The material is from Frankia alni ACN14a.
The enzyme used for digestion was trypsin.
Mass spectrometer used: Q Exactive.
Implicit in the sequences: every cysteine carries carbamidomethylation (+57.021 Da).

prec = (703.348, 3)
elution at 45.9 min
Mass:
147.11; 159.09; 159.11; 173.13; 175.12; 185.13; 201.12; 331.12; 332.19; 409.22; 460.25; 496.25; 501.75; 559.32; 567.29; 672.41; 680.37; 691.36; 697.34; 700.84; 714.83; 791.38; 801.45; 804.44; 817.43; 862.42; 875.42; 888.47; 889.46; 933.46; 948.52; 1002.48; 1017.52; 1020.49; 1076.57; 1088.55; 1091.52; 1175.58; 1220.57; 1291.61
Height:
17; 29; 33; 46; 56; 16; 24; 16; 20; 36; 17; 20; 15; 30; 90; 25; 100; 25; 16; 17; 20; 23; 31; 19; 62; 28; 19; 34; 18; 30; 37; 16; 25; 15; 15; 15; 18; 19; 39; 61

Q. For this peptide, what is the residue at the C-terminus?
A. R, arginine.

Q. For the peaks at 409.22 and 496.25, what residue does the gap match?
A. The residue matching the gap of 87.03 is serine (S), residue mass 87.03.

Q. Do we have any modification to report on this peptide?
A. No modifications to list.

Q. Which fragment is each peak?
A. [(175.12, "y1"), (409.22, "y3"), (496.25, "y4"), (567.29, "y5"), (680.37, "y6"), (817.43, "y7"), (888.47, "y8"), (1017.52, "y9"), (1088.55, "y10"), (1175.58, "y11"), (791.38, "b6"), (862.42, "b7"), (933.46, "b8"), (1020.49, "b9"), (1091.52, "b10"), (1220.57, "b11"), (1291.61, "b12"), (714.83, "b13^2"), (1002.48, "b9-H2O"), (501.75, "b9-H2O^2"), (697.34, "parent-H2O^3"), (185.13, "internal LA"), (159.09, "immonium W")]

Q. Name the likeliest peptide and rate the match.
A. AREFTWAASAEAHLASYAR
Confidence in the match: 99%

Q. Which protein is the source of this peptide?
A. Glycosyl transferase (FRAAL1253, Q0RRA6), residues 349 to 367.

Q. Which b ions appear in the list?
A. b6, b7, b8, b9, b10, b11, b12 and b13.

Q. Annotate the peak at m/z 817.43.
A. The identity of the m/z 817.43 peak is y7: the last 7 residues (HLASYAR), charge 1+.

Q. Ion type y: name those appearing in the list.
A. y1, y3, y4, y5, y6, y7, y8, y9, y10 and y11.